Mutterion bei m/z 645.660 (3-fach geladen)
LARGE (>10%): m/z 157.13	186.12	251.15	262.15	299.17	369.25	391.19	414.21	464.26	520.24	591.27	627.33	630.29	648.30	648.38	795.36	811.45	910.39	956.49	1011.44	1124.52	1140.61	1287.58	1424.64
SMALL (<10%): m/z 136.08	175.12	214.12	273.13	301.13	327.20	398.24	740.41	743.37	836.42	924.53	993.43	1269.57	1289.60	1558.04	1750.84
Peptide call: AINVLHYLTDFGAEESR (confidence 99%)
Mods: none; Explained intensity: 91%; Bond coverage: 15 of 16; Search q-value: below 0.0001; Observed mass: 1933.958 Da; Stretches of unproven order: A1-I2
Peak identities:
136.08 imm(Y)
157.13 a2
175.12 y1
186.12 int. NV-CO
214.12 int. NV
251.15 int. LH
262.15 y2
273.13 int. HY-CO
299.17 b3
301.13 int. HY
327.20 int. INV
391.19 y3
398.24 b4
414.21 int. LHY
464.26 int. NVLH
520.24 y4
591.27 y5
630.29 y6-H2O
648.30 y6
648.38 b6
795.36 y7
811.45 b7
910.39 y8
924.53 b8
993.43 y9-H2O
1011.44 y9
1124.52 y10
1140.61 b10
1269.57 y11-H2O
1287.58 y11
1424.64 y12
1750.84 y15

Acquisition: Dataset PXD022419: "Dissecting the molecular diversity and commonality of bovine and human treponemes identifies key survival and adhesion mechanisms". Sample details: organism: Treponema phagedenis; material: cell pellet. Cleaved with trypsin. Spectra were acquired on Q Exactive.